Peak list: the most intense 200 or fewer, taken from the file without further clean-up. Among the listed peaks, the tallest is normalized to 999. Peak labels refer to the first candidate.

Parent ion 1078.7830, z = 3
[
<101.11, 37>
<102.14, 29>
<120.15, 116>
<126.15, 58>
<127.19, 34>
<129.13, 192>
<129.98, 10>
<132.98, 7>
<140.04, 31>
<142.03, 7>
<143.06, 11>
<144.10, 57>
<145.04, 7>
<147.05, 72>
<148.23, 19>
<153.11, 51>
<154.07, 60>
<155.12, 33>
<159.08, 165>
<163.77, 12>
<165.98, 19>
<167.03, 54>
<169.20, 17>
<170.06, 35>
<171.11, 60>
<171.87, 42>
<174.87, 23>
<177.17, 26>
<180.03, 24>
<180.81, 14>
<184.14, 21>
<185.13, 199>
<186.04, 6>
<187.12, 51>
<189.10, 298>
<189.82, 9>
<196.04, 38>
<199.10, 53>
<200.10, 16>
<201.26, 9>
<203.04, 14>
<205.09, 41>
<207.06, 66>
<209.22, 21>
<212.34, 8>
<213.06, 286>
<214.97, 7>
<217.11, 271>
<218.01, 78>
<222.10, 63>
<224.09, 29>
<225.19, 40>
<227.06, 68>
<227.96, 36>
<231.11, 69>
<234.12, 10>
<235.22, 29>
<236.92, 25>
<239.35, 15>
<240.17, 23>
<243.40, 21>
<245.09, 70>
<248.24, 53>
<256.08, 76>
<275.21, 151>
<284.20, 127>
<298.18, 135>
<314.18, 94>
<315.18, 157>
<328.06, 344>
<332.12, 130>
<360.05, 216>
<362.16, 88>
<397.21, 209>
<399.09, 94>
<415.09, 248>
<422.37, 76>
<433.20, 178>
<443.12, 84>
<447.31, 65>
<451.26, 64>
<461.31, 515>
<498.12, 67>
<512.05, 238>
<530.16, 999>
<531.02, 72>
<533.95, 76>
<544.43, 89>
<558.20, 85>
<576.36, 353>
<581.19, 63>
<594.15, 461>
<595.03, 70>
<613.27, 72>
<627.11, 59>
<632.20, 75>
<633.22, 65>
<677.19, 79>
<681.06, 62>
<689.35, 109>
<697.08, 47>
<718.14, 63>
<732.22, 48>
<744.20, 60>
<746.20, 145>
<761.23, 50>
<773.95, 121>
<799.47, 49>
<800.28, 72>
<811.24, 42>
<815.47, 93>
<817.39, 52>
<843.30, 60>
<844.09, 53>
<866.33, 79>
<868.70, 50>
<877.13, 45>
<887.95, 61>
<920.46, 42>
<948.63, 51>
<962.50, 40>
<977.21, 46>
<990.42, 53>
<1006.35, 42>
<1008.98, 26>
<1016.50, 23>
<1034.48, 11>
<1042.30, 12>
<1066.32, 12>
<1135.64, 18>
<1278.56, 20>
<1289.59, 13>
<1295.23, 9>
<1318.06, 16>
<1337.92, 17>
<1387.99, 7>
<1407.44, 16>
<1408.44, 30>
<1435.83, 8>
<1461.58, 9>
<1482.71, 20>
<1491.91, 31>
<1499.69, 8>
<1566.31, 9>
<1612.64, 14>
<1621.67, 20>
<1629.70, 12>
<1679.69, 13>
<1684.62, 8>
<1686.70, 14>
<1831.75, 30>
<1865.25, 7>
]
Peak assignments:
147.05: y(1) +K
275.21: y(2) +K
461.31: y(3) +W
231.11: y(3) 2+
576.36: y(4) +D
689.35: y(5) +I
817.39: y(6) +Q
948.63: y(16) 2+
217.11: b(2) +SE
314.18: b(3) +P
746.20: b(7)
843.30: b(8) +P
990.42: b(9) +F
129.13: y(1)-H2O
799.47: y(6)-H2O
1016.50: y(8)-H2O
199.10: b(2)-H2O
613.27: b(6)-H2O
530.16: b(10)-H2O 2+
189.10: a(2)
120.15: imm F
159.08: imm W
Ranked matches:
* SEPDDSDPFSFDGPEIM(+15.99)GC(+57.02)TGC(+57.02)QIDWKK [98%]
Formula: C137H200N34O51S3; Calculated monoisotopic mass: 3233.3264 Da; Matched intensity: 35%; Measured neutral mass: 3233.327 Da

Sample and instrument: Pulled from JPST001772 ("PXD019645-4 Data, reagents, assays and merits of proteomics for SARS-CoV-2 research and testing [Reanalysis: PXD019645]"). The protein sample was treated with trypsin for digestion. MS instrument: Orbitrap Fusion Lumos. Fragment tolerance: 0.5 m/z.